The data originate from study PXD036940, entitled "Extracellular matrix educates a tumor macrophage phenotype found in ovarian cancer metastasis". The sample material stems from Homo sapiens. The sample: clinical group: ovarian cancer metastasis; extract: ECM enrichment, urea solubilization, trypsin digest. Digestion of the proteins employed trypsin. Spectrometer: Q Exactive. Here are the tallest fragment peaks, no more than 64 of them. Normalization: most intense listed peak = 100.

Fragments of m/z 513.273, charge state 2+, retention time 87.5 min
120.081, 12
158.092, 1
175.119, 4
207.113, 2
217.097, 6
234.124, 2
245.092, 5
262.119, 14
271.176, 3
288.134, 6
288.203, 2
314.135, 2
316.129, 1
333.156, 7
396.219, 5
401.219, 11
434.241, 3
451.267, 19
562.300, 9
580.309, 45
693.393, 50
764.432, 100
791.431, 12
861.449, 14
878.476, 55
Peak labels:
175.119  y1
288.203  y2
451.267  y3
580.309  y4
693.393  y5
764.432  y6
878.476  y7
262.119  b2
333.156  b3
158.092  y1-NH3
271.176  y2-NH3
434.241  y3-NH3
562.300  y4-H2O
861.449  y7-NH3
245.092  b2-NH3
316.129  b3-NH3
234.124  a2
120.081  F immonium
Candidates:
1. FNALQ[Deamidated]YLR, probability 0.99
Mods: deamidation on Q5
Share of listed intensity explained: 89%
Bonds covered: 7 of 7
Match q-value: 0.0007